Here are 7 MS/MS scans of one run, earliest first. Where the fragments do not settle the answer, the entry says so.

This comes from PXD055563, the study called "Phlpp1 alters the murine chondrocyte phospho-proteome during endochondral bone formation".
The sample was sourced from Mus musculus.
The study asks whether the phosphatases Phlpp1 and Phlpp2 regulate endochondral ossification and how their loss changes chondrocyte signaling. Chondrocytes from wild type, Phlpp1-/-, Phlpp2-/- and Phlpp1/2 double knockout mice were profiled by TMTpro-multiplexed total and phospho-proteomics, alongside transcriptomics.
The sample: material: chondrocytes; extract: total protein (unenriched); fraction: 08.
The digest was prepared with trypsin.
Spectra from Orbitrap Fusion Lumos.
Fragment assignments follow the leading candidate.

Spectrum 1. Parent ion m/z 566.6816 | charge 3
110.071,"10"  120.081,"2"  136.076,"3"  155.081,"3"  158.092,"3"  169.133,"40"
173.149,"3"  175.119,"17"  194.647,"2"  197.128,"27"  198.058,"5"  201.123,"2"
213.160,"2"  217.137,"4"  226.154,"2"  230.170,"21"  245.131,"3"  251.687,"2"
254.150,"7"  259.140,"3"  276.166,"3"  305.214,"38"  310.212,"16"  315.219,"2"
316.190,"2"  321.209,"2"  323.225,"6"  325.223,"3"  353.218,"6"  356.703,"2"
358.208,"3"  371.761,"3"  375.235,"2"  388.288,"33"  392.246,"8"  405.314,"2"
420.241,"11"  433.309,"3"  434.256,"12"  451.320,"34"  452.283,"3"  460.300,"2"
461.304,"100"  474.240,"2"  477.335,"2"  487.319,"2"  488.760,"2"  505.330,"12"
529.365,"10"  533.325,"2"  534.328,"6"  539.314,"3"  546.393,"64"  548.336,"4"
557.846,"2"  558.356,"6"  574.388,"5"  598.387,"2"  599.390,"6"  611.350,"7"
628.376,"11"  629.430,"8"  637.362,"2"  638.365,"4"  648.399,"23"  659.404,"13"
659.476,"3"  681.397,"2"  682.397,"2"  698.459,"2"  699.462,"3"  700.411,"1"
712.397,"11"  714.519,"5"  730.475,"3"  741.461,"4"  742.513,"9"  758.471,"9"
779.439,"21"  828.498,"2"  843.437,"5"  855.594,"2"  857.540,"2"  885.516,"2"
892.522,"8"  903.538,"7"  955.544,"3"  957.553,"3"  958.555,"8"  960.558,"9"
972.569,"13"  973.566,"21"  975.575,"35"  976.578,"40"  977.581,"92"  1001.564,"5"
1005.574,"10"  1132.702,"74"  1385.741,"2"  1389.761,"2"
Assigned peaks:
- 451.320: y1 +K(tmtpro)
- 712.397: y3 +M(ox)N
- 356.703: y3^2+
- 843.437: y4 +M
- 546.393: b2 +IK(tmtpro)
- 742.513: b4 +PV
- 371.761: b4^2+
- 855.594: b5 +L
- 433.309: y1-H2O
- 548.336: y2-NH3
- 648.399: y3-CH4SO
- 779.439: y4-CH4SO
- 892.522: y5-CH4SO
- 529.365: b2-NH3
- 714.519: a4
- 305.214: tag ion
Peptide candidates:
  IK(tmtpro)PVLMM(ox)NK(tmtpro) - 55%

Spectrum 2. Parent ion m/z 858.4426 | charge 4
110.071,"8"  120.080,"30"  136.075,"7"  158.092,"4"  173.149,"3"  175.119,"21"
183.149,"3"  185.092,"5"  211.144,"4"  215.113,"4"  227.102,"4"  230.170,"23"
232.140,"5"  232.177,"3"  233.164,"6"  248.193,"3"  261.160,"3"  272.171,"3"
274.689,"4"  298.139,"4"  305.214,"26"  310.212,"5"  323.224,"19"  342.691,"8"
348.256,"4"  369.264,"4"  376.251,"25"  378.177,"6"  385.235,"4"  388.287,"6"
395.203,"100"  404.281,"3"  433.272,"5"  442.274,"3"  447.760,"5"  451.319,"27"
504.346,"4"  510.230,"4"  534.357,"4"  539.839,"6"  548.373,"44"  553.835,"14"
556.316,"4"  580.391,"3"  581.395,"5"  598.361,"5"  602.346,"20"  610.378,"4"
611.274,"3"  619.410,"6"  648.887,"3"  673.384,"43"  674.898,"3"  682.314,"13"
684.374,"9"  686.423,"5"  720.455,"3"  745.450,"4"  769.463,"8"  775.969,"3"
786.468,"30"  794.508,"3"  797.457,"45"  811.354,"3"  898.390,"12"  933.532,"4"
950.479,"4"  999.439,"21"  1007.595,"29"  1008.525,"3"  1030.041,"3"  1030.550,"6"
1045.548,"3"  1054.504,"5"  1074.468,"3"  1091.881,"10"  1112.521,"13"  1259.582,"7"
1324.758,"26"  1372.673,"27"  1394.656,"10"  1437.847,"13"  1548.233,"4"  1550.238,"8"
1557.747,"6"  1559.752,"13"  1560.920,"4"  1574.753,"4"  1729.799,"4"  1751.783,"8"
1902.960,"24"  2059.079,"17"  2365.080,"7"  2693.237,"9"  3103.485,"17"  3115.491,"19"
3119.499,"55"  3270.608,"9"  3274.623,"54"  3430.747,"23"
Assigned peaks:
- 175.119: y1 +R
- 232.140: y2 +G
- 395.203: y3 +Y
- 510.230: y4 +D
- 611.274: y5 +T
- 682.314: y6 +A
- 811.354: y7 +E
- 898.390: y8 +S
- 999.439: y9 +T
- 1112.521: y10 +L
- 1259.582: y11 +F
- 1372.673: y12 +L
- 1751.783: y15 +NQD(na)
- 2365.080: y20
- 369.264: b1^2+ +(tmtpro)-K(tmtpro)
- 598.361: b5^2+
- 1324.758: b6 +E
- 1437.847: b7 +I
- 775.969: b8^2+ +L
- 2059.079: b12
- 1030.041: b12^2+
- 158.092: y1-NH3
- 215.113: y2-NH3
- 378.177: y3-NH3
- 3430.747: parent
- 120.080: imm. F
- 136.075: imm. Y
- 305.214: tag ion
- 1030.550: b12^2+ isotope
Peptide candidates:
  (tmtpro)-K(tmtpro)LSEEEILENQDLFLTSEATDYGR plus a sodium ion in place of a proton (+21.982 Da), site not determined - 90%

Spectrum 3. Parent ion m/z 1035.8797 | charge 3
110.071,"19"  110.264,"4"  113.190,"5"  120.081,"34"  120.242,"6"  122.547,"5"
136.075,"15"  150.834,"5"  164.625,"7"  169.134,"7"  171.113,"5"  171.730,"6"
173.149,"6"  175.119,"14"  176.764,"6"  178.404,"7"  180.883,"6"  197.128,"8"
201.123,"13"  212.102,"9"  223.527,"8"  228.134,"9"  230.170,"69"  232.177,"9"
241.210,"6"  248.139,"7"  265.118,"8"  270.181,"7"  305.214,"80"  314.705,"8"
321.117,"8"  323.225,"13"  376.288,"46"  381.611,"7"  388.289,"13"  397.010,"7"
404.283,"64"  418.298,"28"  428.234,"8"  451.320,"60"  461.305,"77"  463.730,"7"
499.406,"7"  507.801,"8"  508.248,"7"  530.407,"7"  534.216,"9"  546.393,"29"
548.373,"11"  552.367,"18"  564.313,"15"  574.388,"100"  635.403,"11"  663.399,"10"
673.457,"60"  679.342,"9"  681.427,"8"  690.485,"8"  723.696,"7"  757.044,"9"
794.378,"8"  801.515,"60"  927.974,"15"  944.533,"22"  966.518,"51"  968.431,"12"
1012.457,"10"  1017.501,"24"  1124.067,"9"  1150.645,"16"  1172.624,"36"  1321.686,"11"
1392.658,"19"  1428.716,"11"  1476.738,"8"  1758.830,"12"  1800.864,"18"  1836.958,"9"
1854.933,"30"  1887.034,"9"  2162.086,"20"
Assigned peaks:
- 451.320: y1 +K(tmtpro)
- 552.367: y2 +T
- 944.533: y5 +TYQ
- 1854.933: y13
- 927.974: y13^2+
- 404.283: b1 +(tmtpro)-V
- 461.305: b2 +G
- 574.388: b3 +L
- 673.457: b4 +V
- 801.515: b5 +Q
- 1150.645: b8 +FSD
- 2162.086: b17
- 663.399: y3-NH3
- 376.288: a1
- 546.393: a3
- 169.134: int. PV-CO
- 171.113: int. GL
- 197.128: int. PV
- 201.123: int. VT
- 228.134: int. VQ
- 265.118: int. TY
- 270.181: int. GLV
- 120.081: imm. F
- 136.075: imm. Y
- 305.214: tag ion
Peptide candidates:
  (tmtpro)-VGLVQFSDTPVTEFSLDTYQTK(tmtpro), carrying a sodium ion in place of a proton (+21.982 Da) at an undetermined site - 90%

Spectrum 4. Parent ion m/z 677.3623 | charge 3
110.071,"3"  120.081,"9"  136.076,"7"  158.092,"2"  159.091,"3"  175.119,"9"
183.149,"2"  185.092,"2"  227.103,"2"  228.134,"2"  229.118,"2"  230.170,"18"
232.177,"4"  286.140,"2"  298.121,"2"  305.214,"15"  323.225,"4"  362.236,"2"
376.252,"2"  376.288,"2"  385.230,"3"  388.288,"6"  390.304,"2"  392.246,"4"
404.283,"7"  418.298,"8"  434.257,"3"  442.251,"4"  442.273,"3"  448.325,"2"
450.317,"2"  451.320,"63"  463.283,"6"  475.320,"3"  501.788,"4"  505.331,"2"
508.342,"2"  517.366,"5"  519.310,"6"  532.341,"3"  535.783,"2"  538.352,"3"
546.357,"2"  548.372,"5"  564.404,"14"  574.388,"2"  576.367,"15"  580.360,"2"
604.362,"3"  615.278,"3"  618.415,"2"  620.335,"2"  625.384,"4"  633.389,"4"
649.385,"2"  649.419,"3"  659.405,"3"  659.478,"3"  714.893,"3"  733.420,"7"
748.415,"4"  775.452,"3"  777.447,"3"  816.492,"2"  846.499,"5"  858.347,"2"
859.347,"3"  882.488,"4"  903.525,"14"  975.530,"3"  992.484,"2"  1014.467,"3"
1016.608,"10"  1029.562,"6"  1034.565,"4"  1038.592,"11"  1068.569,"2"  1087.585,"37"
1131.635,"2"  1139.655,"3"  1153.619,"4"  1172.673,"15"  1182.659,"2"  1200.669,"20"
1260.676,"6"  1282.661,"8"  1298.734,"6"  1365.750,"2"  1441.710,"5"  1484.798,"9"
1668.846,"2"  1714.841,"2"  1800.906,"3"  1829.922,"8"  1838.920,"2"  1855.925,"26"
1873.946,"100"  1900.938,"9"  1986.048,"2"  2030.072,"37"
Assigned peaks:
- 175.119: y1 +R
- 816.492: y7
- 1016.608: y9 +SI
- 1153.619: y10 +D(na)
- 1282.661: y11 +E
- 1668.846: y15
- 362.236: b1 +(tmtpro)-G
- 475.320: b2 +L
- 532.341: b3 +G
- 633.389: b4 +T
- 748.415: b5 +D
- 1014.467: b7 +ED(na)
- 1441.710: b11
- 158.092: y1-NH3
- 1838.920: b15-NH3
- 2030.072: parent
- 305.214: tag ion
Peptide candidates:
  (tmtpro)-GLGTDEDSILNLLTSR + a sodium ion in place of a proton (+21.982 Da) (site open) - 40%

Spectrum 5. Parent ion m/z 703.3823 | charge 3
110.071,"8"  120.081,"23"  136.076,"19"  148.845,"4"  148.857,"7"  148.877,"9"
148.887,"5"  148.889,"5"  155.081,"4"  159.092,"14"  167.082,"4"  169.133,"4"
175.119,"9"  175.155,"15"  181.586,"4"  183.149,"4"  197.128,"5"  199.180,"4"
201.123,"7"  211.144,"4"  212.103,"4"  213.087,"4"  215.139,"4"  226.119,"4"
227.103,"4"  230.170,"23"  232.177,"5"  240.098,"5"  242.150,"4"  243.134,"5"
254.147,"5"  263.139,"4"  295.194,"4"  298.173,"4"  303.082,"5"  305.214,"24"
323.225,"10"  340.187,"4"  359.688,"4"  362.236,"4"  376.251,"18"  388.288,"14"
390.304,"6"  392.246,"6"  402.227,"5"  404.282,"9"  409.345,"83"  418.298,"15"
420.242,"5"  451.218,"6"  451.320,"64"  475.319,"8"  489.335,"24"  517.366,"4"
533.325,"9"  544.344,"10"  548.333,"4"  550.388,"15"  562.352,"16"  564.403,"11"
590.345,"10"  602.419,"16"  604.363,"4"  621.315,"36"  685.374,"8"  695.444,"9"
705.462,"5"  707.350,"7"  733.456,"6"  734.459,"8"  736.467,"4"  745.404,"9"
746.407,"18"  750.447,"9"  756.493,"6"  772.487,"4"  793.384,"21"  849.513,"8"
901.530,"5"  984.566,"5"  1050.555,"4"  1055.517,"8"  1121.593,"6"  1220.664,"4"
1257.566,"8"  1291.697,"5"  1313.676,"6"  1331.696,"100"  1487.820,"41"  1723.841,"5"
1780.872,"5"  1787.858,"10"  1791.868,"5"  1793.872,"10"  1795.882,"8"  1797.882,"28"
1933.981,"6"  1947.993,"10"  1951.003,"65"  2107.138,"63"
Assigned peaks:
- 451.320: y1 +K(tmtpro)
- 564.403: y2 +L
- 695.444: y3 +M
- 1050.555: y6 +FAD(na)
- 1121.593: y7 +A
- 1220.664: y8 +V
- 1291.697: y9 +A
- 1487.820: y11 +PV
- 392.246: b1 +(tmtpro)-S
- 621.315: b3 +ND
- 120.081: imm. F
- 305.214: tag ion
Peptide candidates:
  (tmtpro)-SNDPVAVAFADMLK(tmtpro) plus a sodium ion in place of a proton (+21.982 Da), site not determined - 90%

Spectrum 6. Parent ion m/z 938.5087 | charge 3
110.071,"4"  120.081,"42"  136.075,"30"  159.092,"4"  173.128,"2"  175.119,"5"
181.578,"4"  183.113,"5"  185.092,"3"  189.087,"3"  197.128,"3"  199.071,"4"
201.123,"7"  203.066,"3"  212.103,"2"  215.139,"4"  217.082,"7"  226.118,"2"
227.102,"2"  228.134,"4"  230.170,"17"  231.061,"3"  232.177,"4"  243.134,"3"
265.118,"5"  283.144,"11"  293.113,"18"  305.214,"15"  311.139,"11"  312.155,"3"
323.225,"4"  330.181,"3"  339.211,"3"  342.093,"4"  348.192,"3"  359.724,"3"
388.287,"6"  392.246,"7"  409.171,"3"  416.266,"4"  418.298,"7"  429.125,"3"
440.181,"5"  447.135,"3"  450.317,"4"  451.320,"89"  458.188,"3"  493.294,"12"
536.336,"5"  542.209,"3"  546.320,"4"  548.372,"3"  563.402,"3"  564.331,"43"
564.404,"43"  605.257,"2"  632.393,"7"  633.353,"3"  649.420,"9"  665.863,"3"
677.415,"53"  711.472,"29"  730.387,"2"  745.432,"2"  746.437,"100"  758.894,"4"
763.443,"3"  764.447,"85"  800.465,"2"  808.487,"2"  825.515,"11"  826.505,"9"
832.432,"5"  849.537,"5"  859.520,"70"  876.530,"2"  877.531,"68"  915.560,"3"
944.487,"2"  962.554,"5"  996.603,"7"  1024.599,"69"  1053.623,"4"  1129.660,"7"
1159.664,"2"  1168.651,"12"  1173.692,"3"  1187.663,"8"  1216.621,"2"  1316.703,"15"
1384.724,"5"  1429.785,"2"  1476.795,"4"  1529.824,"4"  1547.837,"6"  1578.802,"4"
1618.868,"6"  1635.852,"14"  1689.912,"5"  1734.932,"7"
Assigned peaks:
- 451.320: y1 +K(tmtpro)
- 564.404: y2 +I
- 711.472: y3 +F
- 825.515: y4 +N
- 1053.623: y6 +DL
- 1168.651: y7 +N(deam)
- 1384.724: y9 +SE
- 392.246: b1 +(tmtpro)-S
- 493.294: b2 +T
- 564.331: b3 +A
- 677.415: b4 +I
- 764.447: b5 +S
- 877.531: b6 +L
- 1024.599: b7 +F
- 1187.663: b8 +Y
- 1316.703: b9 +E
- 1429.785: b10 +L
- 808.487: y4-NH3
- 546.320: b3-H2O
- 746.437: b5-H2O
- 859.520: b6-H2O
- 536.336: a3
- 649.420: a4
- 849.537: a6
- 996.603: a7
- 1159.664: a8
- 173.128: int. IS-CO
- 183.113: int. IS-H2O
- 189.087: int. SE-CO
- 199.071: int. SE-H2O
- 201.123: int. IS
- 203.066: int. N(deam)D-CO
- 215.139: int. EL-CO
- 217.082: int. SE
- 228.134: int. LN
- 231.061: int. N(deam)D
- 243.134: int. EL
- 265.118: int. YE-CO
- 283.144: int. FY-CO
- 293.113: int. YE
- 311.139: int. FY
- 330.181: int. SLF-H2O
- 348.192: int. SLF
- 440.181: int. FYE
- 447.135: int. SEN(deam)D
- 458.188: int. N(deam)DLN
- 120.081: imm. F
- 136.075: imm. Y
- 305.214: tag ion
Peptide candidates:
  (tmtpro)-STAISLFYELSEN(deam)DLNFIK(tmtpro) - 98%
PTMs: a TMTpro tag on the N-terminus, deamidation on N13 and a TMTpro tag on K19
Intensity explained: 81%

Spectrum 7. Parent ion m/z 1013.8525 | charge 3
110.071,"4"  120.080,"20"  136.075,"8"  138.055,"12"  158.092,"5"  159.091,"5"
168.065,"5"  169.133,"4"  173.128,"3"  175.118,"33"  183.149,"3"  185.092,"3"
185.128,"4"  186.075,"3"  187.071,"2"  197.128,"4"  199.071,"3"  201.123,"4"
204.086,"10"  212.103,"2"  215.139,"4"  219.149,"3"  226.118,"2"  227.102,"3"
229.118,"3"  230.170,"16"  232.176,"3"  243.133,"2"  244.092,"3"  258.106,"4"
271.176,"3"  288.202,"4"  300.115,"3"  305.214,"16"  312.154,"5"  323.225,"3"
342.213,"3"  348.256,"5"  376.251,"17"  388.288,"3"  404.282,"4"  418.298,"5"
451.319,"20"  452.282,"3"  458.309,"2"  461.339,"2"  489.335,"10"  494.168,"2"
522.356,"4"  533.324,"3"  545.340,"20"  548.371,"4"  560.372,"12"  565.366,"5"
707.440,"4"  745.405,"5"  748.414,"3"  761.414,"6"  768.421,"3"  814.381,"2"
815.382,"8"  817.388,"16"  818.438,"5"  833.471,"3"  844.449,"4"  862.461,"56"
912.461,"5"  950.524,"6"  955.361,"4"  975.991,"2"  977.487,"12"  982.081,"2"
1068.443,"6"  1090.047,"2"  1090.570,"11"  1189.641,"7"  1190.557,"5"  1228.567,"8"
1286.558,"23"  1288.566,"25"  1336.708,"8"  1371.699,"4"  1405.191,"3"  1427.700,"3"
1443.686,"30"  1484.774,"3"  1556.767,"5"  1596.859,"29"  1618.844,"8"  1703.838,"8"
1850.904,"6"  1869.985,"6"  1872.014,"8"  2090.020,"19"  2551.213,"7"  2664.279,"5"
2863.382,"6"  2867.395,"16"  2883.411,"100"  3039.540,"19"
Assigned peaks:
- 175.118: y1 +R
- 288.202: y2 +L
- 458.309: y4 +VA
- 545.340: y5 +S
- 761.414: y7 +SE
- 862.461: y8 +T
- 977.487: y9 +D
- 1090.570: y10 +L
- 1189.641: y11 +V
- 1336.708: y12 +F
- 1596.859: y14 +LF
- 2090.020: y18
- 2551.213: y22
- 2664.279: y23 +I
- 376.251: b1 +(tmtpro)-A
- 489.335: b2 +I
- 560.372: b3 +A
- 707.440: b4 +F
- 950.524: b6 +QD
- 1443.686: b10
- 1556.767: b11 +L
- 1703.838: b12 +F
- 1850.904: b13 +F
- 158.092: y1-NH3
- 271.176: y2-NH3
- 342.213: y3-NH3
- 844.449: y8-H2O
- 348.256: a1
- 461.339: a2
- 3039.540: parent
- 169.133: int. PV-CO
- 185.128: int. IA
- 197.128: int. PV
- 201.123: int. LD-CO
- 229.118: int. LD
- 244.092: int. QD
- 494.168: int. C(cam)PVD(na)
- 120.080: imm. F
- 305.214: tag ion
Peptide candidates:
  (tmtpro)-AIAFQDC(cam)PVDLFFVLDTSESVALR and a sodium ion in place of a proton (+21.982 Da), position not fixed by the fragments - 90%